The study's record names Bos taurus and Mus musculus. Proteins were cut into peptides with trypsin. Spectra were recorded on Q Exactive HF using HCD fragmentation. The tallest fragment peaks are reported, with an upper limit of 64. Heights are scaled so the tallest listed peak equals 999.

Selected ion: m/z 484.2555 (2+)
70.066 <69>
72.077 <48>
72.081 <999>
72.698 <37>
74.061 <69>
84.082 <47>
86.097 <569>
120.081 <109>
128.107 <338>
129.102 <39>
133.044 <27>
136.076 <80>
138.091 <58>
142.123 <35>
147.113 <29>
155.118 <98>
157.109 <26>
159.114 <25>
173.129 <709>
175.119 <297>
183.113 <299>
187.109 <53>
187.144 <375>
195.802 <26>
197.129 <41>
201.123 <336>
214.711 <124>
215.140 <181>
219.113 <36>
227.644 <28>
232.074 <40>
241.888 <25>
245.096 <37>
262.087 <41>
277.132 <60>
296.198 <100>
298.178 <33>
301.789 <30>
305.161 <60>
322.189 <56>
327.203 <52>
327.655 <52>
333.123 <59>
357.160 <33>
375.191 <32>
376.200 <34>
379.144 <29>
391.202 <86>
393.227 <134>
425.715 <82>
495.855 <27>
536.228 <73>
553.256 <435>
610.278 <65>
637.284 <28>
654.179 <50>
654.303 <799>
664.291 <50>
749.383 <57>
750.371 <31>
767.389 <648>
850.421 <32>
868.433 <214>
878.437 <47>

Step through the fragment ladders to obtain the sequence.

Converting the precursor at m/z 484.2555 (2+) to neutral mass gives 966.496 Da.

Series: y; read from: C-terminus; start: water plus a proton (19.018):
y1 175.119: +156.101 = R
y2 322.189: +147.070 = F
y3 393.227: +71.038 = A
y4 553.256: +160.029 = C(+57.02)
y5 654.303: +101.047 = T
y6 767.389: +113.086 = L/I
y7 868.433: +101.044 = T
Mass difference, last y ion to MH+: 99.07 = V

The peptide VTLTC(cam)AFR is the match, with a theoretical mass of 966.496 Da. The steps do not tell L from I, so the letters chosen there are not shown by the ladders.

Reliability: confident, 99%
Assignments: immonium V (72.081), immonium T (74.061), immonium L/I (86.097), immonium F (120.081), immonium C(cam) (133.044), y1-H2O (157.109), a2 (173.129), y1 (175.119), b2-H2O (183.113), int(TL-CO) (187.144), int(TL-H2O) (197.129), b2 (201.123), int(TL) (215.140), int(AF) (219.113), int(C(cam)A) (232.074), int(TC(cam)) (262.087), y4(2+) (277.132), b3-H2O (296.198), y2-NH3 (305.161), y2 (322.189), y5(2+) (327.655), int(TC(cam)A) (333.123), y6-H2O(2+) (375.191), y3-NH3 (376.200), int(C(cam)AF) (379.144), y3 (393.227), y7-H2O(2+) (425.715), y4-NH3 (536.228), y4 (553.256), y5-NH3 (637.284), y5 (654.303), y6-H2O (749.383), y6 (767.389), y7-H2O (850.421), y7 (868.433)